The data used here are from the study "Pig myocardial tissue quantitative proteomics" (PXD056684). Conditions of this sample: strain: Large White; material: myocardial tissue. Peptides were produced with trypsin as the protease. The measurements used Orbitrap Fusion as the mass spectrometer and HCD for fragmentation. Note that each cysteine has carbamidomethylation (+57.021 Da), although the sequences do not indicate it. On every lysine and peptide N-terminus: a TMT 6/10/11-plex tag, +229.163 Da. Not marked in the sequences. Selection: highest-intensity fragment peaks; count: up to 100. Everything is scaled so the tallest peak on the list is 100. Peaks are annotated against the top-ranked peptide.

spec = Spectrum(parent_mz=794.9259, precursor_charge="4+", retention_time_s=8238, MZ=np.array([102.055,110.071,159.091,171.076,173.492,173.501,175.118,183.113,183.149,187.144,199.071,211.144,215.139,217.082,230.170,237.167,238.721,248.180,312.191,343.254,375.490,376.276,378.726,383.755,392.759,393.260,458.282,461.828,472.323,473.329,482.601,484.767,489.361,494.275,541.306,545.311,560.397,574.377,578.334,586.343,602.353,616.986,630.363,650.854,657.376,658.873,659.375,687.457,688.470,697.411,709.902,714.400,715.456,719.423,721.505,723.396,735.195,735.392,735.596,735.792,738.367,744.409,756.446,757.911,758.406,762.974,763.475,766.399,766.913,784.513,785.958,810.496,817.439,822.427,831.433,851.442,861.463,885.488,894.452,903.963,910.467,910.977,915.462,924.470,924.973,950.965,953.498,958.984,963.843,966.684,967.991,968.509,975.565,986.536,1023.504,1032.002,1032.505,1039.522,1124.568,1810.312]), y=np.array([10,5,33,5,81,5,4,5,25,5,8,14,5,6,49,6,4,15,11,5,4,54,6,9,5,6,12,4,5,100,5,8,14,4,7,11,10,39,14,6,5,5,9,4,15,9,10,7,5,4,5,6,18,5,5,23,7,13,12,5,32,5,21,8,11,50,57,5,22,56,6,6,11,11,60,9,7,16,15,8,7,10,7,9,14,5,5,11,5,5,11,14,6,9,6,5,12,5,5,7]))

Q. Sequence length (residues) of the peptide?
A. Number of residues: 22.

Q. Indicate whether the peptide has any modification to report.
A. None.

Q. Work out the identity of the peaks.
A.
376.276	y(1) +K
473.329	y(2) +P
237.167	y(2)++
574.377	y(3) +T
687.457	y(4) +I
784.513	y(5) +P
392.759	y(5)++
975.565	b(4)
545.311	b(5)++ +N
630.363	b(7)++ +LG
658.873	b(8)++ +G
723.396	b(9)++ +E
766.913	b(10)++ +S
831.433	b(11)++ +E
924.470	b(12)++ +W
967.991	b(13)++ +S
1032.505	b(14)++ +E
383.755	y(5)-H2O++
950.965	y(15)-NH3++
757.911	b(10)-H2O++
822.427	b(11)-H2O++
915.462	b(12)-H2O++
958.984	b(13)-H2O++
1023.504	b(14)-H2O++
183.149	internal-PI-CO
187.144	internal-IT-CO
199.071	internal-ES-H2O
211.144	internal-PI
215.139	internal-IT
217.082	internal-ES
312.191	internal-PIT
102.055	Imm-E
159.091	Imm-W
230.170	cleaved tag
659.375	b(8)++ isotope
924.973	b(12)++ isotope

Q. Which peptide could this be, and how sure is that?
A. VKCENLGGESEWSEISEPITPK 99%
Probable second peptide in the scan: NLEAVETLGSTSTICSDK/3 at m/z 795.09, with y(3) 578.334, b(3) 586.343, b(4) 657.376, y(4) 738.367, b(5) 756.446, b(6) 885.488, b(7) 986.536, y(7) 1039.522